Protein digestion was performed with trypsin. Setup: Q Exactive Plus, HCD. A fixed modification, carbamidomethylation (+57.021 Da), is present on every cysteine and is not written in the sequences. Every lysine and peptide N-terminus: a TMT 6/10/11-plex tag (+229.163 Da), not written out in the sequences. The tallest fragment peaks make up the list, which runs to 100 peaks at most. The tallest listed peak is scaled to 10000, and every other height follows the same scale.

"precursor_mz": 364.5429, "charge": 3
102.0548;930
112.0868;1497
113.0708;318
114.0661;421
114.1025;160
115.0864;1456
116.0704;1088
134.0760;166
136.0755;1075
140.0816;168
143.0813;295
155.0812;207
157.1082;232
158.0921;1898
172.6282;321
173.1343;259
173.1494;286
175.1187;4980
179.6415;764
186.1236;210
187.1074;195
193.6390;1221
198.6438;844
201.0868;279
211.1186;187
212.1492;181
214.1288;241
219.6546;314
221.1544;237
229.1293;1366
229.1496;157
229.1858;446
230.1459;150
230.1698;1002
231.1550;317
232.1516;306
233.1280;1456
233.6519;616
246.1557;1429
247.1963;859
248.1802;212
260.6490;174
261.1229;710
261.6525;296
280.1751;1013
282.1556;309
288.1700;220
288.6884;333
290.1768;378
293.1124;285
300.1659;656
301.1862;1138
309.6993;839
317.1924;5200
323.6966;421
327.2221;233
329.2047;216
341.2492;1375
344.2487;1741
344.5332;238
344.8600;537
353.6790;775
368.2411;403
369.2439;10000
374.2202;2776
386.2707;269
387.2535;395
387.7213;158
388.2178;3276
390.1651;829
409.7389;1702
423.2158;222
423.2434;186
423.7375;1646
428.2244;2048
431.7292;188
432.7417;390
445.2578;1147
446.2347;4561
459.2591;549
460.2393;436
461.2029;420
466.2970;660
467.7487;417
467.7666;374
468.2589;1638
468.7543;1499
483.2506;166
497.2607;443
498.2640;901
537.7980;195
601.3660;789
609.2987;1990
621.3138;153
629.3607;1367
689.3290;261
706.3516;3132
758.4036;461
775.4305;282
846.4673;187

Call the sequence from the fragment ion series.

In neutral form, the 3+ precursor at m/z 364.5429 has a mass of 1090.607 Da.

In the y series, reading runs from the C-terminus and begins at water plus a proton (19.018):
y1 175.1187: +156.1009 = R
y2 246.1557: +71.0370 = A
y3 317.1924: +71.0367 = A
y4 446.2347: +129.0423 = E
y5 609.2987: +163.0640 = Y
y6 706.3516: +97.0529 = P
Mass difference, last y ion to MH+: 385.26 = R with the terminal +229.16

b ladder (N-terminus first), start = proton (1.007):
b1 386.2707: +385.2634 = R with the terminal +229.16
b? 775.4305: +389.1598 = an unread stretch
b? 846.4673: +71.0368 = A
Beyond the last b ion, up to the whole peptide (MH+, less water): 227.14 = a gap (could be A + R, or L/I + N, or Q + V, in either order)

Peptide matched to the spectrum: RPYEAAR, computed mass 1090.609 Da.

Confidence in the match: confident
Peak identities:
| m/z | ion |
|---|---|
| 317.1924 | y3 |
| 175.1187 | y1 |
| 446.2347 | y4 |
| 388.2178 | b4++ |
| 706.3516 | y6 |
| 428.2244 | y4-H2O |
| 609.2987 | y5 |
| 158.0921 | y1-NH3 |
| 423.7375 | b5++ |
| 112.0868 | imm R-NH3 |
| 115.0864 | int(AA-CO) |
| 233.1280 | int(PY-CO) |
| 246.1557 | y2 |
| 629.3607 | b3-NH3 |
| 229.1293 | y2-NH3 |
| 193.6390 | b1++ |
| 136.0755 | imm Y |
| 230.1698 | tag ion |
| 102.0548 | imm E |
| 390.1651 | int(PYE) |
| 353.6790 | y6++ |
| 261.1229 | int(PY) |
| 466.2970 | b2-NH3 |
| 300.1659 | y3-NH3 |
| 233.6519 | b2-NH3++ |
| 459.2591 | b6++ |
| 758.4036 | b4-NH3 |
| 323.6966 | b3++ |
| 461.2029 | int(PYEA) |
| 143.0813 | int(AA) |
| 293.1124 | int(YE) |
| 775.4305 | b4 |
| 201.0868 | int(EA) |
| 386.2707 | b1 |
| 689.3290 | y6-NH3 |
| 157.1082 | y1-H2O |
| 846.4673 | b5 |